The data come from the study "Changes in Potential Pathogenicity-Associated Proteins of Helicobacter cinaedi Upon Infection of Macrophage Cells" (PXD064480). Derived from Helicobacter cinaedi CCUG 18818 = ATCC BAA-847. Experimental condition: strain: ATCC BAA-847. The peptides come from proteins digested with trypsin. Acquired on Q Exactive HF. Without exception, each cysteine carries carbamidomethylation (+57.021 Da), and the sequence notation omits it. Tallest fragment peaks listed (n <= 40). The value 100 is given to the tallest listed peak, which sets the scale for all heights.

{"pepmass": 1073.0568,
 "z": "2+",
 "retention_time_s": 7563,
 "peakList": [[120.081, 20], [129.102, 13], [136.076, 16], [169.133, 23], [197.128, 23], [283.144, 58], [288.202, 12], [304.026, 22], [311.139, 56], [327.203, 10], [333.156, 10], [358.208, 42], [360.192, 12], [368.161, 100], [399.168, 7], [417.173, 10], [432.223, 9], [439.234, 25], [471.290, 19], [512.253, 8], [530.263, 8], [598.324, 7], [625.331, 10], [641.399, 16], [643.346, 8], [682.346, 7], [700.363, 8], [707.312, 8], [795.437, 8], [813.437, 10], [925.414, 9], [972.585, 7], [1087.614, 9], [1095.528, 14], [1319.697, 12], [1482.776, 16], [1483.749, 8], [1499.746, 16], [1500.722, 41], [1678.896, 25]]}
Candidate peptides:
* FYGVPVYTMDFALGILPNK (near certain, 99%)
Error: -1.2 ppm
Share of listed intensity explained: 63%
Source protein: CRISPR-associated endonuclease Cas9 (csn1, A0ABN0BEA2)
Residues: 875-893
Taxon: Helicobacter cinaedi
Observed mass: 2144.099 Da
Order taken from the database: F1-Y2, P5-V6, T8-M9, F11-L13, G14-I15, P17-K19
Fragment ions: 358.208 y3 +PNK, 471.290 y4 +L, 641.399 y6 +GI, 972.585 y9 +FAL, 1087.614 y10 +D, 1319.697 y12 +TM, 1482.776 y13 +Y, 1678.896 y15 +PV, 311.139 b2 +FY, 368.161 b3 +G, 129.102 y1-H2O, 283.144 a2, 169.133 int(VP-CO), 197.128 int(VP), 360.192 int(PVY), 120.081 imm(F), 136.076 imm(Y)